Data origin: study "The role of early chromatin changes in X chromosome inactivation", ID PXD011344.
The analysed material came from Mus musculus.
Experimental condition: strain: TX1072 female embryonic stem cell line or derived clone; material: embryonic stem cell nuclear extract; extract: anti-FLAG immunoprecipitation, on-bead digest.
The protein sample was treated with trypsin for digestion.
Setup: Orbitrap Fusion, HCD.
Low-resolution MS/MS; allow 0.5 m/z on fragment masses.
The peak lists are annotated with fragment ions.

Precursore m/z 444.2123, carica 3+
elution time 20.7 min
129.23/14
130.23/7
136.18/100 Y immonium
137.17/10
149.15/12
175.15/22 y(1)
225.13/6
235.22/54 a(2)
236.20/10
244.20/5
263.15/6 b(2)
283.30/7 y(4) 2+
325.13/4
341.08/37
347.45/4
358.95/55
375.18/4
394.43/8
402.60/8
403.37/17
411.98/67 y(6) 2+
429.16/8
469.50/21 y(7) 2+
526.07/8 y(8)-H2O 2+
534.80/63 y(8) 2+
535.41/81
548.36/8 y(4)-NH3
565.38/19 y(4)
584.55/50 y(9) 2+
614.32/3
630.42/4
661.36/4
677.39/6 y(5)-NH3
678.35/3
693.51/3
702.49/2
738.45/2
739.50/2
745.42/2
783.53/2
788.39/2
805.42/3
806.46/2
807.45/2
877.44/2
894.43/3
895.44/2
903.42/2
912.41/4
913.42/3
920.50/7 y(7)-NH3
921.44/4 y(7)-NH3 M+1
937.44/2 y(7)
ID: YVMDQEFSRR
Assignment confidence: 0.99
Close rivals: none found
PTMs: none; Molecular formula: C57H87N17O18S; Precursor mass error: +1.1 ppm; Bonds covered: 6 of 9; Protein: Disks large homolog 5 (Dlg5, E9Q9R9); Residues: 1658-1667; Observed mass: 1329.615 Da; Residues the ladder does not order: Q5-E6, F7-R9